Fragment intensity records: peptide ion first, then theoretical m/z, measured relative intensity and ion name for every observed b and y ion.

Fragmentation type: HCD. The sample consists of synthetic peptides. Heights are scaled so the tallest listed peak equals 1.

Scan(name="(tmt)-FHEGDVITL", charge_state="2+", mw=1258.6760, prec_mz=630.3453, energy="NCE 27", moz=np.array([132.1019,233.1496,346.2336,408.1979,457.7321,514.2742,564.7980,643.3401,815.3885,914.4570,1027.5410]), int=np.array([0.010,0.250,0.030,0.330,1.000,0.400,0.210,0.010,0.040,0.090,0.090]), ion=["y1","y2","y3","b5++","b6++","b7++","b8++","b3","b5","b6","b7"])

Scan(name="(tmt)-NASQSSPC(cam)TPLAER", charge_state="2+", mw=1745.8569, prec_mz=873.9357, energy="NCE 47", moz=np.array([175.1190,304.1616,344.2131,375.1987,415.2502,488.2827,502.2823,585.3355,630.3409,686.3832,717.3729,804.4049,943.4666,1030.4987,1061.4883,1117.5306]), int=np.array([0.890,0.100,1.000,0.130,0.490,0.020,0.450,0.300,0.360,0.040,0.310,0.280,0.090,0.030,0.020,0.030]), ion=["y1","y2","b1","y3","b2","y4","b3","y5","b4","y6","b5","b6","y8","y9","b8","y10"])

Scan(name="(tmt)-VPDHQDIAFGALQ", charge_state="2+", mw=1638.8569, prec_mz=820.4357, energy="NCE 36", moz=np.array([147.0764,260.1605,329.2386,461.2350,517.7770,541.3184,553.2956,626.8298,655.3406,678.3773,806.4358,921.4628,1034.5469,1105.5840]), int=np.array([0.150,0.090,0.110,1.000,0.270,0.160,0.260,0.030,0.080,0.080,0.020,0.080,0.020,0.030]), ion=["y1","y2","b1","b6++","b7++","b3","b8++","b9++","b10++","b4","b5","b6","b7","b8"])

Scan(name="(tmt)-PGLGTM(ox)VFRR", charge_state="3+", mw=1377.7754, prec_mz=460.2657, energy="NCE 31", moz=np.array([166.1137,175.1190,239.6479,289.1821,331.2201,362.6998,384.2444,478.2885,497.3285,526.7871,554.3500,577.3569,602.8391,655.3976,802.4330,901.5015,1048.5698]), int=np.array([0.030,1.000,0.070,0.120,0.050,0.050,0.340,0.210,0.410,0.030,0.650,0.150,0.280,0.430,0.160,0.050,0.020]), ion=["y2++","y1","y3++","y4++","y2","y5++","b2","y3","b3","y9++","b4","y4","b9++","b5","b6","b7","b8"])

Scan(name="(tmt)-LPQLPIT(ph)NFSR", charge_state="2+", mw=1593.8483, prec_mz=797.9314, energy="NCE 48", moz=np.array([175.1190,262.1510,343.2543,409.2194,440.3070,523.2623,568.3656,681.4497]), int=np.array([0.380,0.130,1.000,0.170,0.110,0.120,0.460,0.170]), ion=["y1","y2","b1","y3","b2","y4","b3","b4"])

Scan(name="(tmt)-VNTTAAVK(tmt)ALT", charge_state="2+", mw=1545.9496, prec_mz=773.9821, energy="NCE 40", moz=np.array([329.2386,443.2816,544.3292,622.3923,645.3769,657.9109,661.4446,714.4529,716.4140,760.5130,787.4511,831.5501,886.5195,902.5872,1003.6349,1104.6826,1218.7255]), int=np.array([1.000,0.700,0.340,0.840,0.430,0.590,0.470,0.210,0.590,0.210,0.880,0.170,0.450,0.160,0.110,0.070,0.090]), ion=["b1","b2","b3","b8++","b4","b9++","y4","b10++","b5","y5","b6","y6","b7","y7","y8","y9","y10"])

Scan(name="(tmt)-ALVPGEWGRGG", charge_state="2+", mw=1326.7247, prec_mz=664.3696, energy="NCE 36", moz=np.array([133.0608,289.1619,301.2073,346.1833,408.1934,414.2914,513.3598,532.2626,598.3429,626.8536,661.3052,667.4340,718.3267,796.4766,815.3795,914.4479,982.5559,1027.5320,1039.5774]), int=np.array([0.020,0.020,0.420,0.040,0.020,0.790,0.920,0.400,0.200,0.020,0.010,0.060,0.050,0.350,1.000,0.250,0.050,0.290,0.050]), ion=["y2","y3","b1","y4","y8++","b2","b3","y5","b9++","b10++","y6","b5","y7","b6","y8","y9","b7","y10","b8"])